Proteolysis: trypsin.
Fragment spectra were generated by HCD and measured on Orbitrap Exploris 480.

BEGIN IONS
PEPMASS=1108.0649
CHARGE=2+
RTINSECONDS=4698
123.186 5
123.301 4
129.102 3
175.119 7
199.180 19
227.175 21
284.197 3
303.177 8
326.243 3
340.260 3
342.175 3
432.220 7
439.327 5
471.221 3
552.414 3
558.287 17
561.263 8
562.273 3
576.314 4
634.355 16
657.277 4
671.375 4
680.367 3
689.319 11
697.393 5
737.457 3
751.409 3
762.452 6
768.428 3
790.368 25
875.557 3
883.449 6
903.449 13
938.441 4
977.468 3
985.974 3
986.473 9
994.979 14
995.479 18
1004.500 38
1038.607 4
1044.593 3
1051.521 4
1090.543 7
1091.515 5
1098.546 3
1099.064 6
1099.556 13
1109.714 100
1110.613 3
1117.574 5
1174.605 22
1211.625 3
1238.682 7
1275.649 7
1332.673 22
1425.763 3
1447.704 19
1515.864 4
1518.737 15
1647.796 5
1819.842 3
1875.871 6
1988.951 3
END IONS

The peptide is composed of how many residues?
It contains 21 residues.

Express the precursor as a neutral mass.
Computed: 2214.115 Da. Method: (m/z − 1.00728) × 2.

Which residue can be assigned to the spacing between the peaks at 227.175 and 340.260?
Peak-to-peak difference 113.085; matches leucine or isoleucine (L/I), residue mass 113.084.

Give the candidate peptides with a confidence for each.
LILGGNEADGTGITLTQEEQR
Conf.: confident, 99%

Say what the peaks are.
m/z 175.119: y(1)
m/z 199.180: a(2)
m/z 227.175: b(2)
m/z 284.197: internal ILG
m/z 303.177: y(2)
m/z 340.260: b(3)
m/z 342.175: internal LGGN
m/z 432.220: y(3)
m/z 561.263: y(4)
m/z 680.367: b(7)-NH3
m/z 689.319: y(5)
m/z 697.393: b(7)
m/z 768.428: b(8)
m/z 790.368: y(6)
m/z 883.449: b(9)
m/z 903.449: y(7)
m/z 938.441: y(18)++
m/z 985.974: y(19)-H2O++
m/z 994.979: y(19)++
m/z 995.479: y(19)++ iso1
m/z 1004.500: y(8)
m/z 1051.521: y(20)++
m/z 1098.546: b(12)
m/z 1099.064: p-H2O++
m/z 1099.556: p-NH3++
m/z 1117.574: y(9)
m/z 1174.605: y(10)
m/z 1211.625: b(13)
m/z 1275.649: y(11)
m/z 1332.673: y(12)
m/z 1425.763: b(15)
m/z 1447.704: y(13)
m/z 1518.737: y(14)
m/z 1647.796: y(15)
m/z 1875.871: y(18)
m/z 1988.951: y(19)

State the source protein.
VWA domain-containing protein (DWZ95_19060, A0A415N0L9, Bacteroides intestinalis), residues 11 to 31 (other genes whose proteins hold it: 2).

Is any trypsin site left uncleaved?
None present.

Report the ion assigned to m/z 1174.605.
It is y(10) at m/z 1174.605: the last 10 residues (GITLTQEEQR), charge 1+.

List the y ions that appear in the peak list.
y1, y2, y3, y4, y5, y6, y7, y8, y9, y10, y11, y12, y13, y14, y15, y18, y19 and y20.